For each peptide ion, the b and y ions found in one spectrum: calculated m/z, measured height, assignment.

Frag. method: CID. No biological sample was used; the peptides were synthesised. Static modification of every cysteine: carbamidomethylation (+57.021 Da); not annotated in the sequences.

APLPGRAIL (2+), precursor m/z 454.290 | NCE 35
132.102: 5 [y1] / 169.097: 131 [b2] / 236.666: 1 [y4^2] / 245.186: 5 [y2] /
265.176: 1 [y5^2] / 282.181: 260 [b3] / 296.682: 1 [b6^2] / 313.703: 142 [y6^2] /
316.223: 1 [y3] / 332.200: 21 [b7^2] / 370.245: 275 [y7^2] / 379.234: 11 [b4] /
388.742: 247 [b8^2] / 418.771: 157 [y8^2] / 436.255: 5 [b5] / 472.324: 2 [y4] /
529.346: 33 [y5] / 592.357: 6 [b6] / 626.398: 999 [y6] / 663.394: 14 [b7] /
739.482: 136 [y7] / 776.478: 46 [b8] / 836.535: 4 [y8]

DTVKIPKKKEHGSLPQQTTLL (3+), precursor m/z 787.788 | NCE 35
245.186: 40 [y2] / 279.168: 19 [b5^2] / 316.150: 44 [b3] / 346.234: 49 [y3] /
444.245: 84 [b4] / 447.281: 56 [y4] / 519.837: 48 [b9^2] / 557.329: 282 [b5] /
575.340: 90 [y5] / 584.358: 125 [b10^2] / 652.888: 217 [b11^2] / 654.382: 140 [b6] /
662.349: 164 [y12^2] / 681.399: 166 [b12^2] / 703.398: 178 [y6] / 724.915: 267 [b13^2] /
726.396: 230 [y13^2] / 781.457: 126 [b14^2] / 782.477: 1 [b7] / 800.451: 259 [y7] /
829.983: 141 [b15^2] / 854.491: 60 [y15^2] / 894.012: 614 [b16^2] / 903.018: 264 [y16^2] /
910.572: 94 [b8] / 913.535: 89 [y8] / 958.042: 999 [b17^2] / 959.560: 372 [y17^2] /
1000.567: 133 [y9] / 1008.565: 421 [b18^2] / 1023.607: 133 [y18^2] / 1038.667: 43 [b9] /
1057.589: 105 [y10] / 1059.089: 520 [b19^2] / 1115.631: 111 [b20^2] / 1123.665: 17 [y20^2] /
1167.710: 9 [b10] / 1194.648: 37 [y11] / 1304.769: 27 [b11] / 1323.690: 14 [y12] /
1451.785: 10 [y13] / 1561.906: 11 [b14]

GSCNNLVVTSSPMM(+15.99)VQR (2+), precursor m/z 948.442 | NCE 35
303.178: 35 [y2] / 305.091: 2 [b3] / 402.246: 28 [y3] / 419.134: 11 [b4] /
476.223: 15 [y8^2] / 533.177: 43 [b5] / 549.281: 14 [y4] / 576.281: 7 [y10^2] /
646.261: 65 [b6] / 680.322: 19 [y5] / 682.357: 68 [y12^2] / 739.379: 9 [y13^2] /
745.330: 188 [b7] / 777.375: 559 [y6] / 796.400: 7 [y14^2] / 844.398: 264 [b8] /
864.407: 378 [y7] / 876.416: 127 [y15^2] / 919.932: 52 [y16^2] / 951.439: 1 [y8] /
1032.478: 127 [b10] / 1052.486: 999 [y9] / 1119.510: 129 [b11] / 1151.555: 918 [y10] /
1216.563: 12 [b12] / 1250.623: 412 [y11] / 1347.603: 10 [b13] / 1363.707: 65 [y12] /
1477.750: 29 [y13] / 1494.639: 28 [b14] / 1591.793: 12 [y14] / 1593.707: 53 [b15] /
1721.766: 32 [b16]

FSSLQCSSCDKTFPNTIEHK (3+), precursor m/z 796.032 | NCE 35
235.108: 24 [b2] / 263.653: 7 [y4^2] / 284.172: 80 [y2] / 314.177: 15 [y5^2] /
322.140: 19 [b3] / 371.198: 15 [y6^2] / 413.214: 57 [y3] / 419.725: 199 [y7^2] /
435.224: 67 [b4] / 493.259: 182 [y8^2] / 526.298: 29 [y4] / 563.282: 146 [b5] /
607.830: 169 [y10^2] / 627.346: 121 [y5] / 650.768: 81 [b11^2] / 665.344: 110 [y11^2] /
701.292: 106 [b12^2] / 723.313: 76 [b6] / 741.389: 115 [y6] / 745.359: 62 [y12^2] /
774.827: 216 [b13^2] / 788.875: 102 [y13^2] / 832.391: 254 [y14^2] / 838.442: 999 [y7] /
880.374: 39 [b15^2] / 897.377: 26 [b8] / 912.406: 855 [y15^2] / 930.898: 15 [b16^2] /
976.435: 585 [y16^2] / 985.510: 177 [y8] / 987.440: 54 [b17^2] / 1032.978: 335 [y17^2] /
1051.962: 39 [b18^2] / 1057.408: 30 [b9] / 1086.558: 124 [y9] / 1120.491: 273 [b19^2] /
1172.435: 87 [b10] / 1214.653: 37 [y10] / 1300.530: 14 [b11] / 1329.680: 30 [y11] /
1401.577: 15 [b12] / 1548.646: 88 [b13]

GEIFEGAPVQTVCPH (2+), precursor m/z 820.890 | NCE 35
253.130: 15 [y2] / 300.155: 18 [b3] / 413.160: 83 [y3] / 447.224: 17 [b4] /
469.232: 8 [y8^2] / 504.750: 2 [y9^2] / 512.229: 25 [y4] / 533.261: 2 [y10^2] /
576.266: 45 [b5] / 597.782: 10 [y11^2] / 613.276: 95 [y5] / 633.288: 23 [b6] /
671.316: 104 [y12^2] / 704.325: 311 [b7] / 727.858: 42 [y13^2] / 741.335: 62 [y6] /
792.380: 2 [y14^2] / 801.378: 4 [b8] / 840.403: 9 [y7] / 900.446: 54 [b9] /
937.456: 999 [y8] / 1008.493: 92 [y9] / 1028.505: 73 [b10] / 1065.515: 280 [y10] /
1129.552: 21 [b11] / 1194.557: 87 [y11] / 1228.621: 130 [b12] / 1341.626: 19 [y12] /
1388.651: 39 [b13] / 1454.710: 1 [y13] / 1485.704: 3 [b14]

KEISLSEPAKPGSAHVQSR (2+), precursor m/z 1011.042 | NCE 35
371.229: 19 [b3] / 390.210: 15 [y3] / 458.261: 25 [b4] / 478.258: 3 [b9^2] /
489.278: 16 [y4] / 569.310: 24 [y11^2] / 571.345: 52 [b5] / 617.836: 28 [y12^2] /
626.337: 33 [y5] / 658.377: 21 [b6] / 682.357: 10 [y13^2] / 697.374: 35 [y6] /
698.378: 8 [b14^2] / 725.873: 11 [y14^2] / 782.416: 25 [y15^2] / 784.406: 26 [y7] /
787.420: 341 [b7] / 825.932: 104 [y16^2] / 841.427: 54 [y8] / 880.471: 7 [b17^2] /
882.474: 205 [y17^2] / 884.472: 16 [b8] / 923.987: 19 [b18^2] / 938.480: 999 [y9] /
946.995: 105 [y18^2] / 955.509: 77 [b9] / 1066.575: 111 [y10] / 1083.604: 292 [b10] /
1137.612: 42 [y11] / 1180.657: 11 [b11] / 1234.665: 955 [y12] / 1237.679: 20 [b12] /
1324.711: 9 [b13] / 1363.708: 102 [y13] / 1395.748: 28 [b14] / 1450.740: 166 [y14] /
1532.807: 18 [b15] / 1563.824: 25 [y15] / 1631.875: 33 [b16] / 1650.856: 13 [y16] /
1759.934: 19 [b17] / 1763.940: 4 [y17] / 1846.966: 2 [b18]

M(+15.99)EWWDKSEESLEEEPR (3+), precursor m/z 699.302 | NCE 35
201.111: 3 [y3^2] / 272.172: 204 [y2] / 277.085: 53 [b2] / 330.153: 24 [y5^2] /
401.214: 126 [y3] / 430.211: 51 [y7^2] / 446.687: 10 [b6^2] / 463.165: 163 [b3] /
490.203: 31 [b7^2] / 494.733: 43 [y8^2] / 530.257: 501 [y4] / 554.724: 51 [b8^2] /
559.254: 10 [y9^2] / 619.245: 140 [b9^2] / 649.244: 104 [b4] / 659.299: 999 [y5] /
662.761: 214 [b10^2] / 719.303: 217 [b11^2] / 724.331: 100 [y12^2] / 764.271: 60 [b5] /
772.384: 190 [y6] / 783.824: 384 [b12^2] / 817.371: 323 [y13^2] / 848.346: 246 [b13^2] /
859.416: 196 [y7] / 892.366: 47 [b6] / 910.410: 338 [y14^2] / 912.867: 284 [b14^2] /
961.393: 52 [b15^2] / 979.398: 29 [b7] / 988.458: 81 [y8] / 1108.440: 55 [b8] /
1117.501: 10 [y9] / 1204.533: 6 [y10] / 1237.483: 66 [b9] / 1324.515: 43 [b10] /
1332.628: 2 [y11] / 1437.599: 20 [b11] / 1566.642: 2 [b12] / 1695.684: 1 [b13]

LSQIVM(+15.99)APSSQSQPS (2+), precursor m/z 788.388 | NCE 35
329.182: 36 [b3] / 331.161: 13 [y3] / 418.193: 22 [y4] / 442.266: 94 [b4] /
541.334: 184 [b5] / 546.252: 23 [y5] / 633.284: 42 [y6] / 688.370: 441 [b6] /
720.316: 20 [y7] / 759.407: 703 [b7] / 817.369: 809 [y8] / 856.460: 19 [b8] /
888.406: 563 [y9] / 943.492: 64 [b9] / 1030.524: 38 [b10] / 1035.441: 348 [y10] /
1134.510: 204 [y11] / 1158.582: 69 [b11] / 1245.614: 34 [b12] / 1247.594: 33 [y12] /
1373.673: 999 [b13] / 1375.652: 39 [y13] / 1462.684: 1 [y14]

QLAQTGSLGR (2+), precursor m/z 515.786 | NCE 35
175.119: 55 [y1] / 232.140: 301 [y2] / 242.150: 209 [b2] / 245.143: 5 [y5^2] /
313.187: 169 [b3] / 345.224: 186 [y3] / 359.696: 128 [y7^2] / 395.214: 123 [y8^2] /
432.257: 169 [y4] / 441.246: 77 [b4] / 451.756: 62 [y9^2] / 489.278: 947 [y5] /
542.293: 43 [b5] / 590.326: 999 [y6] / 599.315: 23 [b6] / 686.347: 28 [b7] /
718.384: 274 [y7] / 789.421: 660 [y8] / 799.431: 39 [b8] / 856.452: 30 [b9] /
902.505: 61 [y9]

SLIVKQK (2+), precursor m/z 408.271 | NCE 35
147.113: 29 [y1] / 201.123: 346 [b2] / 251.671: 2 [y4^2] / 275.171: 58 [y2] /
308.213: 470 [y5^2] / 314.207: 165 [b3] / 364.755: 82 [y6^2] / 403.266: 52 [y3] /
413.276: 23 [b4] / 502.335: 568 [y4] / 541.371: 12 [b5] / 615.419: 999 [y5] /
669.429: 57 [b6] / 728.503: 4 [y6]

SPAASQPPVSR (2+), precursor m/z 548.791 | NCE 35
175.119: 11 [y1] / 185.092: 35 [b2] / 256.129: 130 [b3] / 262.151: 30 [y2] /
278.166: 9 [y5^2] / 327.166: 190 [b4] / 342.195: 5 [y6^2] / 361.219: 8 [y3] /
385.711: 14 [y7^2] / 414.198: 97 [b5] / 421.230: 3 [y8^2] / 456.749: 24 [y9^2] /
458.272: 53 [y4] / 505.275: 76 [y10^2] / 542.257: 218 [b6] / 555.325: 999 [y5] /
639.310: 16 [b7] / 683.383: 202 [y6] / 736.362: 2 [b8] / 770.416: 409 [y7] /
835.431: 26 [b9] / 841.453: 141 [y8] / 912.490: 76 [y9] / 922.463: 10 [b10] /
1009.543: 1 [y10]

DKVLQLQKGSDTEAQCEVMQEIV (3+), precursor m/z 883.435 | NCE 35
343.198: 6 [b3] / 349.216: 1 [b6^2] / 360.213: 7 [y3] / 413.245: 3 [b7^2] /
456.282: 11 [b4] / 477.293: 4 [b8^2] / 488.271: 17 [y4] / 549.319: 13 [b10^2] /
584.340: 19 [b5] / 606.833: 32 [b11^2] / 619.312: 28 [y5] / 657.357: 22 [b12^2] /
697.424: 21 [b6] / 718.380: 14 [y6] / 721.878: 68 [b13^2] / 757.396: 68 [b14^2] /
821.426: 117 [b15^2] / 825.483: 90 [b7] / 847.423: 29 [y7] / 901.441: 35 [b16^2] /
912.411: 11 [y16^2] / 953.578: 8 [b8] / 965.962: 82 [b17^2] / 976.440: 24 [y17^2] /
1007.454: 38 [y8] / 1010.599: 5 [b9] / 1015.497: 305 [b18^2] / 1032.982: 13 [y18^2] /
1081.017: 244 [b19^2] / 1097.012: 17 [y19^2] / 1097.631: 23 [b10] / 1135.512: 26 [y9] /
1145.046: 208 [b20^2] / 1153.554: 27 [y20^2] / 1203.088: 28 [y21^2] / 1206.549: 25 [y10] /
1209.567: 999 [b21^2] / 1212.658: 25 [b11] / 1266.109: 89 [b22^2] / 1267.135: 51 [y22^2] /
1313.706: 2 [b12] / 1335.592: 6 [y11] / 1436.640: 6 [y12] / 1442.749: 1 [b13] /
1513.786: 1 [b14] / 1551.667: 2 [y13] / 1638.699: 1 [y14] / 1641.844: 1 [b15] /
1695.720: 2 [y15]

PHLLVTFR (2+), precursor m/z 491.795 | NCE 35
175.119: 43 [y1] / 231.147: 13 [b4^2] / 235.119: 819 [b2] / 322.187: 27 [y2] /
331.205: 4 [b6^2] / 348.203: 160 [b3] / 423.235: 121 [y3] / 443.269: 622 [y7^2] /
461.287: 106 [b4] / 522.303: 225 [y4] / 560.355: 103 [b5] / 635.388: 544 [y5] /
661.403: 37 [b6] / 748.472: 999 [y6] / 808.472: 20 [b7] / 885.531: 38 [y7]

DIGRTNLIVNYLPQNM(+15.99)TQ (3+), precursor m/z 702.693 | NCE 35
221.624: 1 [b4^2] / 229.118: 21 [b2] / 248.124: 25 [y2] / 272.148: 5 [b5^2] /
286.140: 15 [b3] / 329.169: 13 [b6^2] / 385.711: 21 [b7^2] / 395.159: 14 [y3] /
442.241: 52 [b4] / 442.253: 52 [b8^2] / 491.788: 72 [b9^2] / 509.202: 35 [y4] /
543.289: 27 [b5] / 548.809: 61 [b10^2] / 630.341: 483 [b11^2] / 637.261: 121 [y5] /
657.331: 62 [b6] / 686.883: 666 [b12^2] / 734.314: 698 [y6] / 735.409: 250 [b13^2] /
770.416: 69 [b7] / 799.438: 71 [b14^2] / 847.398: 164 [y7] / 856.460: 73 [b15^2] /
883.500: 122 [b8] / 910.970: 29 [y15^2] / 929.978: 186 [b16^2] / 939.481: 120 [y16^2] /
980.501: 999 [b17^2] / 982.568: 73 [b9] / 996.023: 18 [y17^2] / 1010.461: 43 [y8] /
1096.611: 19 [b10] / 1124.504: 35 [y9] / 1223.573: 15 [y10] / 1259.674: 54 [b11] /
1336.657: 1 [y11] / 1372.758: 26 [b12]